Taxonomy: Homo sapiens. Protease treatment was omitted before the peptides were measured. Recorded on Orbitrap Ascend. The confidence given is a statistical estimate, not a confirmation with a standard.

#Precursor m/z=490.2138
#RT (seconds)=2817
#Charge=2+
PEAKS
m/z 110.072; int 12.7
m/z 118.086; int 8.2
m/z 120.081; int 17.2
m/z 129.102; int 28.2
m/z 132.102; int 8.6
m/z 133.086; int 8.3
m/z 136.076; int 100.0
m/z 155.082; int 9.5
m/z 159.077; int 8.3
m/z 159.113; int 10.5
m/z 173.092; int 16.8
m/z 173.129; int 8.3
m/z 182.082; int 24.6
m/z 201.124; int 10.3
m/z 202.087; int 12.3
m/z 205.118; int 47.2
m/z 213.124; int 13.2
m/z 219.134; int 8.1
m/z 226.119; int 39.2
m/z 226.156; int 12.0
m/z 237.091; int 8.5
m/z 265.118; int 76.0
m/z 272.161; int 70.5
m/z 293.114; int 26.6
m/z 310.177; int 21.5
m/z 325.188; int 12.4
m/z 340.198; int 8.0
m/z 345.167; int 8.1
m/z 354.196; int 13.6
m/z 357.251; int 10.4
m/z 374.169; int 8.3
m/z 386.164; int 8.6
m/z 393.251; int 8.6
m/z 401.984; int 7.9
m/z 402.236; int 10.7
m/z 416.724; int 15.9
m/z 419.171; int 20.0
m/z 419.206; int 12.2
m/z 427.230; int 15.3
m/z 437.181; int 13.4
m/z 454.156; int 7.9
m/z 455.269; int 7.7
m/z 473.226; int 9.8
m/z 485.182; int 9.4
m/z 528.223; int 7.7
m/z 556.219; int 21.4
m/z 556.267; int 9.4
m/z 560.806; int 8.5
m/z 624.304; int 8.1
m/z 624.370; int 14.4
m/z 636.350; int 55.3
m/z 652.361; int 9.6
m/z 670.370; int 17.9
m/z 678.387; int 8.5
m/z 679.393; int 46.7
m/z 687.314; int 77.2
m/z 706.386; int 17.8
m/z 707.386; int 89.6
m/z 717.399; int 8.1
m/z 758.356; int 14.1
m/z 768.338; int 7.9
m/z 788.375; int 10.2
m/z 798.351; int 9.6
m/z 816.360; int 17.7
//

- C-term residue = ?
  Leucine or isoleucine, symbol L/I.

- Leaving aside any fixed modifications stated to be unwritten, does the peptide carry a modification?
  No, none.

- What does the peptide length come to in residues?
  Residues: 8.

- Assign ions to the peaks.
  110.072 → imm H
132.102 → y1
136.076 → imm Y
265.118 → a2
293.114 → b2
340.198 → y3
427.230 → y4
485.182 → internal MESH
556.267 → y5
687.314 → y6
798.351 → y7-H2O
816.360 → y7

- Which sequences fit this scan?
  YEMESHAI - 0.99

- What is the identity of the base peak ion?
  Ion imm Y is the peak at m/z 136.076: the immonium ion of tyrosine.

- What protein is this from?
  snRNA-activating protein complex subunit 3 (SNAPC3, Q92966), residues 157 to 164.

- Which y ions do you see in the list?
  y1, y3, y4, y5, y6 and y7.